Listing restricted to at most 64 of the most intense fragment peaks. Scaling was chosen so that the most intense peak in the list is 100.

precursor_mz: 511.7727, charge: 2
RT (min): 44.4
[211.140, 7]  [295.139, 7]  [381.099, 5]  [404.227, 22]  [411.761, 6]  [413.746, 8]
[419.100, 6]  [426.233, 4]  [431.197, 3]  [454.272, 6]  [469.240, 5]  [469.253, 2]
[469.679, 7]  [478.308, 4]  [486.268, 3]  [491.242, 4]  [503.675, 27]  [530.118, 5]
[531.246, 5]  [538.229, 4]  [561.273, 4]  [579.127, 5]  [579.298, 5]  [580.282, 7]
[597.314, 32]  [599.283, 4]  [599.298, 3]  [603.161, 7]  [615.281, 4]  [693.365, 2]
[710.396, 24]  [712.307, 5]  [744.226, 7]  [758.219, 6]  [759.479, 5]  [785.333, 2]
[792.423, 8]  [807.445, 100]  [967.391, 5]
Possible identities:
  TNPLQFFR [confident]
Precursor mass error: -3.6 ppm | Matched intensity: 56% | Cleavages seen: 4 of 7 | Taxon: Caulobacter vibrioides | Residues the ladder does not order: T1-N2, F6-R8
Peak labels: y6 at 807.445, y4 at 597.314, y5 at 710.396, y6 2+ at 404.227, b3-H2O at 295.139, y4-NH3 at 580.282, y4-H2O at 579.298, b4 at 426.233, internal PLQF at 486.268, y3 at 469.253, y5-NH3 at 693.365

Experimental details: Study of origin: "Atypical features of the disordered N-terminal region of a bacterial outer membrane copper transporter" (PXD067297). This sample is of Caulobacter vibrioides NA1000 origin. The sample: strain: NA1000; medium: PYE. Proteolysis: trypsin. The instrument in this experiment was timsTOF Pro.